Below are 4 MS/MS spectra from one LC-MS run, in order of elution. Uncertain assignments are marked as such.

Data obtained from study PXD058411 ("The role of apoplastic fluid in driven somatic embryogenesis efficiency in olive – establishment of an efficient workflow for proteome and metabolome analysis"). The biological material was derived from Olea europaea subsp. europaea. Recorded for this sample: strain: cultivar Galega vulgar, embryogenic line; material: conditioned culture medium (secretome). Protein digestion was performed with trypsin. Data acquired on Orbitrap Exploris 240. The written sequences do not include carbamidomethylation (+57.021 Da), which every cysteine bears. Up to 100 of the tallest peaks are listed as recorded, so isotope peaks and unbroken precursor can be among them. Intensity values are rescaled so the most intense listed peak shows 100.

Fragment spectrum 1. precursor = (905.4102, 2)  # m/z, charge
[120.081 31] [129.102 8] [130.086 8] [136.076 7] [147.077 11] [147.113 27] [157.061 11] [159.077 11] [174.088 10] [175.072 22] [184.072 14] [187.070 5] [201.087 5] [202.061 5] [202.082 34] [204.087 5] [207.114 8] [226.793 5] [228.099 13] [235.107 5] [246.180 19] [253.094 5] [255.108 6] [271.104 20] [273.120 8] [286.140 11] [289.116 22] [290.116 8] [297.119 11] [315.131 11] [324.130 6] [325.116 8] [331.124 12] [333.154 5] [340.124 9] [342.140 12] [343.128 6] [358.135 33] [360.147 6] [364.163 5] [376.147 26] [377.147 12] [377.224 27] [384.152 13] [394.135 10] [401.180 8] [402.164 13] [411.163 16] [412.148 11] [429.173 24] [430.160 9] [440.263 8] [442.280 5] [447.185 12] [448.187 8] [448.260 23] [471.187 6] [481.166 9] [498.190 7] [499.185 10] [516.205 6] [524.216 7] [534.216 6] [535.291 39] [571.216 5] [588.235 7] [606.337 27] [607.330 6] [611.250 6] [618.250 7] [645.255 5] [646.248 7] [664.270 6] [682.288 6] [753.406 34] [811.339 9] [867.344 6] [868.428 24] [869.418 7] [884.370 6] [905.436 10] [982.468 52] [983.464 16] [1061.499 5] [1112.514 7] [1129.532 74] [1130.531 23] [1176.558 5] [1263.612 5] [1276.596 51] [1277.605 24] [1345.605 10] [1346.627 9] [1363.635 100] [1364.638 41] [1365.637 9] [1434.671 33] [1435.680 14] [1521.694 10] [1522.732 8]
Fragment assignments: 147.113 (y1+); 246.180 (y2+); 377.224 (y3+); 448.260 (y4+); 535.291 (y5+); 606.337 (y6+); 753.406 (y7+); 868.428 (y8+); 982.468 (y9+); 1129.532 (y10+); 1276.596 (y11+); 1363.635 (y12+); 1434.671 (y13+); 1521.694 (y14+); 175.072 (b2+); 289.116 (b3+); 376.147 (b4+); 447.185 (b5+); 534.216 (b6+); 129.102 (y1-H2O+); 130.086 (y1-NH3+); 1112.514 (y10-NH3+); 1345.605 (y12-H2O+); 1346.627 (y12-NH3+); 157.061 (b2-H2O+); 271.104 (b3-H2O+); 358.135 (b4-H2O+); 429.173 (b5-H2O+); 430.160 (b5-NH3+); 516.205 (b6-H2O+); 664.270 (b7-NH3+); 811.339 (b8-NH3+); 147.077 (a2+); 159.077 (internal SA); 174.088 (internal SN-CO); 184.072 (internal SN-H2O); 202.082 (internal SN); 207.114 (internal SF-CO); 235.107 (internal SF); 255.108 (internal NSA-H2O); 273.120 (internal NSA); 290.116 (internal SAM); 377.147 (internal FND); 524.216 (internal FFND); 120.081 (imm. F); 983.464 (y9+ isotope); 1130.531 (y10+ isotope); 1277.605 (y11+ isotope); 1364.638 (y12+ isotope); 1365.637 (y12+ 2nd isotope); 1435.680 (y13+ isotope)
Possible peptides:
1. SSNSASFFNDFASAMVK (near certain)
Protein match: Peroxidase (OLEA9_A024386, A0A8S0U4X4) | Organism: Olea europaea | Termini: one end was not made by the enzyme

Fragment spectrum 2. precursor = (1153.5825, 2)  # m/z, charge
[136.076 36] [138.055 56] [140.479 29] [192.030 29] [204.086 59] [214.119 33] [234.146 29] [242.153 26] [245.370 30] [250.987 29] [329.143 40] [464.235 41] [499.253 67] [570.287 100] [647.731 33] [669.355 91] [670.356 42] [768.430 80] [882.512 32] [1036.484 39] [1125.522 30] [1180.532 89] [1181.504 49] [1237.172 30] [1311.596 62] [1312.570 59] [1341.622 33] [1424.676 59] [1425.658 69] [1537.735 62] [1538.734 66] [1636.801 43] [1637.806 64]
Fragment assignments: 234.146 (y2+); 464.235 (y4+); 1036.484 (y9+); 1180.532 (y11+); 1311.596 (y12+); 1424.676 (y13+); 1537.735 (y14+); 1636.801 (y15+); 242.153 (b3+); 499.253 (b6+); 570.287 (b7+); 669.355 (b8+); 768.430 (b9+); 214.119 (internal AAA); 670.356 (b8+ isotope); 1538.734 (y14+ isotope); 1637.806 (y15+ isotope)
Possible peptides:
1. VAAAADAVVLIMGSDQSIETESK at M+1 (very likely)
Protein match: Beta-xylosidase alpha-L-arabinofuranosidase 2-like (OLEA9_A062204, A0A8S0P6X0) | Organism: Olea europaea

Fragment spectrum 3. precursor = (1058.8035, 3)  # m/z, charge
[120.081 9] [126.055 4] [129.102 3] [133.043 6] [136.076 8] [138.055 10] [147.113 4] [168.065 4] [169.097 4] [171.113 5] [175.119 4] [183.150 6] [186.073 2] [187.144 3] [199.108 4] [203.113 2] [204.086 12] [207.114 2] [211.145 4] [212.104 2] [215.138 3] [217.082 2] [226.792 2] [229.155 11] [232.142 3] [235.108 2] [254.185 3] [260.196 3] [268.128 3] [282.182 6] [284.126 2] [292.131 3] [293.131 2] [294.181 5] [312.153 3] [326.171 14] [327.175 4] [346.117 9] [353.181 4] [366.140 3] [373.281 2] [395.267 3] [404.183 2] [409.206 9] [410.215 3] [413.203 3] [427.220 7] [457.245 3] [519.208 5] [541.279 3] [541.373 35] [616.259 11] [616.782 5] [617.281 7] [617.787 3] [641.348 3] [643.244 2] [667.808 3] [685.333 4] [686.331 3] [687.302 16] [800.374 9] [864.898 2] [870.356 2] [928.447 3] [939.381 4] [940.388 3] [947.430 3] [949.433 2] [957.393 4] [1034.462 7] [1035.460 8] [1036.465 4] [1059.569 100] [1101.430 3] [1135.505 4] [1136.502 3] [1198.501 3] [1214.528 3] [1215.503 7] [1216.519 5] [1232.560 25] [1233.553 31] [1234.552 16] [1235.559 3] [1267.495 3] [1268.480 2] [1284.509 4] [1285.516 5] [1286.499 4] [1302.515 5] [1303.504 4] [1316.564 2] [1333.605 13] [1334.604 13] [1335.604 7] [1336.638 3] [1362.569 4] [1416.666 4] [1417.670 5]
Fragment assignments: 147.113 (y1+); 294.181 (y2+); 457.245 (y3+); 685.333 (y5+); 947.430 (y7+); 1034.462 (y8+); 1135.505 (y9+); 1232.560 (y10+); 616.782 (y10++); 1333.605 (y11+); 346.117 (b3+); 1302.515 (b13+); 129.102 (y1-H2O+); 928.447 (y16-NH3++); 1284.509 (b13-H2O+); 326.171 (internal PLD); 413.203 (internal SPLD); 427.220 (internal PLDT); 641.348 (internal PLDTLT); 120.081 (imm. F); 133.043 (imm. C(cam)); 136.076 (imm. Y); 327.175 (internal PLD isotope); 617.281 (y10++ isotope); 617.787 (y10++ 2nd isotope); 686.331 (y5+ isotope); 1035.460 (y8+ isotope); 1036.465 (y8+ 2nd isotope); 1136.502 (y9+ isotope); 1233.553 (y10+ isotope); 1234.552 (y10+ 2nd isotope); 1235.559 (y10+ 3rd isotope); 1285.516 (b13-H2O+ isotope); 1334.604 (y11+ isotope); 1335.604 (y11+ 2nd isotope)
Possible peptides:
1. ANCPNSGGDN(deam)NLSPLDTLTPTSFDNNYFK (long shot)
2. ANCPNSGGDNN(deam)LSPLDTLTPTSFDNNYFK (long shot)
3. ANCPN(deam)SGGDNNLSPLDTLTPTSFDNNYFK (long shot)
Protein match: Peroxidase (OLEA9_A024386, A0A8S0U4X4) | Organism: Olea europaea

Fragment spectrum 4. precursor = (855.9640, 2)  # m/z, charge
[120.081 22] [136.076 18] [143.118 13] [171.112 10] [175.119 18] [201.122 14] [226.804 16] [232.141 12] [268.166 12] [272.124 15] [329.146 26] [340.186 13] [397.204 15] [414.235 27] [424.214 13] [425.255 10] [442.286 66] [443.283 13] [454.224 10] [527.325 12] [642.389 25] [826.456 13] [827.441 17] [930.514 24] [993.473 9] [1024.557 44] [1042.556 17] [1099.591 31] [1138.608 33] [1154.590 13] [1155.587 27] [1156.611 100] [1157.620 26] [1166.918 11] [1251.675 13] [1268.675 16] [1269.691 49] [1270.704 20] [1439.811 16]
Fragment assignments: 175.119 (y1+); 232.141 (y2+); 642.389 (y6+); 1042.556 (y9+); 1099.591 (y10+); 1156.611 (y11+); 1269.691 (y12+); 1439.811 (y14+); 272.124 (b3+); 329.146 (b4+); 425.255 (y4-NH3+); 826.456 (y7-H2O+); 827.441 (y7-NH3+); 1024.557 (y9-H2O+); 1138.608 (y11-H2O+); 1251.675 (y12-H2O+); 424.214 (b5-H2O+); 143.118 (internal GL-CO); 171.112 (internal GL); 201.122 (internal TV); 268.166 (internal PLG); 1157.620 (y11+ isotope); 1270.704 (y12+ isotope)
Possible peptides:
1. DGVGLLGGPTW(ox)TVPLGR (likely)
2. DGVGLLGGP(ox)TWTVPLGR (long shot)
The doubt is over which residue is modified.